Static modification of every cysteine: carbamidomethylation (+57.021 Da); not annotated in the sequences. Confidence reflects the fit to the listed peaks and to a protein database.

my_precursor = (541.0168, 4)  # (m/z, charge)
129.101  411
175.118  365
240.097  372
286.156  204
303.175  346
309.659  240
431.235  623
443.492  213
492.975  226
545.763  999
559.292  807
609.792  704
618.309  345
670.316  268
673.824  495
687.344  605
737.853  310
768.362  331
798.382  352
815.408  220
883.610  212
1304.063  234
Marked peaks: 175.118 y_1, 303.175 y_2, 431.235 y_3, 559.292 y_4, 687.344 y_5, 815.408 y_6, 768.362 b_7, 545.763 b_10(2+), 609.792 b_11(2+), 673.824 b_12(2+), 737.853 b_13(2+), 670.316 y_5-NH3, 798.382 y_6-NH3
Call: KASTENHPPQQQQQQQQR
ID confidence: high, 99%
Mods: none; Elemental formula: C87H141N33O32; Explained intensity: 72%; Bonds covered: 9 of 17; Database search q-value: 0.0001; Source protein: GYF domain-containing protein gyf-1 (gyf-1, Q09237); Residues: 383-400; Neutral mass: 2160.038 Da; Order taken from the database: K1-H7, P8-Q10

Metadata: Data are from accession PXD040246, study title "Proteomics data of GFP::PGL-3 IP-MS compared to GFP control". Organism: Caenorhabditis elegans. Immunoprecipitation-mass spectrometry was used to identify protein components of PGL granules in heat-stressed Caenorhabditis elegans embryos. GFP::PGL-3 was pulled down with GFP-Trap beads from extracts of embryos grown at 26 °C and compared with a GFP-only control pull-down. The sample: material: embryos; treatment: heat stress (26 °C); extract: GFP-Trap immunoprecipitation. The peptides come from proteins digested with trypsin. How were the spectra acquired? On Orbitrap Exploris 480, using HCD.